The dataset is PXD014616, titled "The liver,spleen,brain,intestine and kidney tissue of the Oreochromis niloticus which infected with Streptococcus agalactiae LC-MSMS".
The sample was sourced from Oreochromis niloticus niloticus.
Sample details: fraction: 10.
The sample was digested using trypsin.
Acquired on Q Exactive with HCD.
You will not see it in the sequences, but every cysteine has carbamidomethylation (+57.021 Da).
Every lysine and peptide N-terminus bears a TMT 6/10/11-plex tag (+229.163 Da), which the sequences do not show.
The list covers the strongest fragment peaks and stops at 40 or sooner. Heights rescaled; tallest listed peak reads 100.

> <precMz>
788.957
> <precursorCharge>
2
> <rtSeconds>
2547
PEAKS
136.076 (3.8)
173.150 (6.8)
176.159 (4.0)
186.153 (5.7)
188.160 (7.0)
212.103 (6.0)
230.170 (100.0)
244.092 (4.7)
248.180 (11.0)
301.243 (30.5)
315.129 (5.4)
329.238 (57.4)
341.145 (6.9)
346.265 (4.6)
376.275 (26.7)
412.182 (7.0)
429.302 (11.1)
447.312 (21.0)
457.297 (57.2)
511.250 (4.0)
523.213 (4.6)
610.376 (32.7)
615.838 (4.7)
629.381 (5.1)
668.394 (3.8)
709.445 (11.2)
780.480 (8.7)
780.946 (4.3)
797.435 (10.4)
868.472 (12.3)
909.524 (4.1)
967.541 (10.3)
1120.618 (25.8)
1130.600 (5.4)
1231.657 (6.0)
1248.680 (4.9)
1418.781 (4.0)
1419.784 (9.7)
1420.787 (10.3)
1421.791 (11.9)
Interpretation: VQPNEAVYAK
ID confidence: 99%
Formula: C66[13C]8H119N15[15N]2O20; Backbone bonds with an ion: 8 of 9
Ions assigned: 136.076 imm. Y; 212.103 int PN; 230.170 intact tag; 244.092 int NE; 301.243 a1; 315.129 int NEA; 329.238 b1; 341.145 int PNE; 376.275 y1; 412.182 int PNEA; 429.302 a2; 447.312 y2; 457.297 b2; 511.250 int PNEAV; 610.376 y3; 615.838 y9-H2O++; 668.394 b4; 709.445 y4; 780.480 y5; 797.435 b5; 868.472 b6; 909.524 y6; 967.541 b7; 1120.618 y8; 1130.600 b8; 1231.657 y9-NH3; 1248.680 y9